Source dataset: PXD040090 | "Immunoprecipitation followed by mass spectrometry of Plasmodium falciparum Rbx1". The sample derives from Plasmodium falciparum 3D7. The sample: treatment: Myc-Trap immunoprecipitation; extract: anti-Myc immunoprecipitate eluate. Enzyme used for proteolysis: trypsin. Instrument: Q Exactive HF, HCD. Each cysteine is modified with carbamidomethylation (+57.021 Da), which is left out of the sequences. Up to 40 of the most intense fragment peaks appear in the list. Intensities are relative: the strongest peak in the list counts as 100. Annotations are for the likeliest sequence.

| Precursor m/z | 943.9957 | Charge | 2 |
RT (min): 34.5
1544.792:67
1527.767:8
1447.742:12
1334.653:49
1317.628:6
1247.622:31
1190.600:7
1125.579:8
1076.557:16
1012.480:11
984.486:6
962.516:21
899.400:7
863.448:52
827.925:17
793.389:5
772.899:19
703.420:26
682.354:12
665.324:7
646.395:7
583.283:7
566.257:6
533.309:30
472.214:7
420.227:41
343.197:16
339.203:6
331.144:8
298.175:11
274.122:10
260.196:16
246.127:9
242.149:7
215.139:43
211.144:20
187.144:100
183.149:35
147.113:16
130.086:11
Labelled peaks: y1 (147.113) | y2 (260.196) | y3 (420.227) | y4 (533.309) | y5 (646.395) | y6 (703.420) | y7 (863.448) | y8 (962.516) | y9 (1076.557) | y10 (1190.600) | y11 (1247.622) | y12 (1334.653) | y13 (1447.742) | y14 (1544.792) | y14 2+ (772.899) | b2 (215.139) | b3 (343.197) | y1-NH3 (130.086) | y12-NH3 (1317.628) | y14-NH3 (1527.767) | y15-H2O 2+ (827.925) | a2 (187.144) | internal PL-CO (183.149) | internal PL (211.144) | internal LQ (242.149) | internal LC-CO (246.127) | internal LC (274.122) | internal PLS (298.175) | internal CGL (331.144) | internal LQP (339.203) | internal PLSGNN (583.283)
Ranking:
  TLQPLSGNNVCGLLCIK - 99%
Modified residues: only the fixed ones | Monoisotopic mass: 1885.9754 Da | Error: +0.8 ppm | Protein: acetate--CoA ligase (PF3D7_0627800, C6KTB4) | Protein positions: 745-761 | Residues whose order the peaks leave open: T1-L2